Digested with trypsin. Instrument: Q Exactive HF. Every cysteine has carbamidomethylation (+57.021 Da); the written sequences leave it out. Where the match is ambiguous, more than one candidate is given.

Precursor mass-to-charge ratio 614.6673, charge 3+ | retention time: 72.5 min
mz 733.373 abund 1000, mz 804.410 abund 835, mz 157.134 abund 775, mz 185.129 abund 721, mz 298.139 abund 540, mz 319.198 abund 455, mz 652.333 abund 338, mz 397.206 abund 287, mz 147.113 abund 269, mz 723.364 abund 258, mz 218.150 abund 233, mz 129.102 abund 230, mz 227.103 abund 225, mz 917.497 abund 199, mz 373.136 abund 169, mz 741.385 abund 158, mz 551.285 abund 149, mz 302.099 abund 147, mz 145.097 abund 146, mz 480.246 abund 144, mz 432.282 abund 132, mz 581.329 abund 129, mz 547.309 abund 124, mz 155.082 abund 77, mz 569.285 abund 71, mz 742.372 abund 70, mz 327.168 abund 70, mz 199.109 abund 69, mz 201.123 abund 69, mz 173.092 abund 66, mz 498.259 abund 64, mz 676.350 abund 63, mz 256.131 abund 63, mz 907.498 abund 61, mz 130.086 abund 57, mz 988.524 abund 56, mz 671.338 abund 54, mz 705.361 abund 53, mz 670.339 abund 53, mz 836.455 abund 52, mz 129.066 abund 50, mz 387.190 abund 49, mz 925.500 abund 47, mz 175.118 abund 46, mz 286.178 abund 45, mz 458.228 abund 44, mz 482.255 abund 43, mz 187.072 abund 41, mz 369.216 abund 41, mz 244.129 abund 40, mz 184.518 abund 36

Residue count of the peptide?
It has 19 residues.

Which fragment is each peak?
- 147.113: y1 +K
- 218.150: y2 +A
- 319.198: y3 +T
- 432.282: y4 +I
- 547.309: y5 +D
- 676.350: y6 +E
- 733.373: y7 +G
- 804.410: y8 +A
- 917.497: y9 +L
- 988.524: y10 +A
- 185.129: b2 +LA
- 581.329: b6
- 925.500: b10
- 129.102: y1-18
- 130.086: y1-17
- 201.123: y2-17
- 836.455: b9-18
- 157.134: a2
- 129.066: internal AG
- 145.097: internal TA-28
- 155.082: internal TA-18
- 173.092: internal TA
- 187.072: internal GE
- 199.109: internal PE-28
- 227.103: internal PE
- 244.129: internal ATA
- 286.178: internal TAL
- 298.139: internal APE
- 302.099: internal GED
- 373.136: internal AGED
- 397.206: internal PEAV
- 498.259: internal PEAVT

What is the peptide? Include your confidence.
LAPEAVTATALAGEDITAK
Confidence: 0.99

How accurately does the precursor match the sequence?
Theoretical m/z 614.6667; mass error +1.0 ppm.

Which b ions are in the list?
b2, b6 and b10.

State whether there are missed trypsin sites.
No missed cleavages.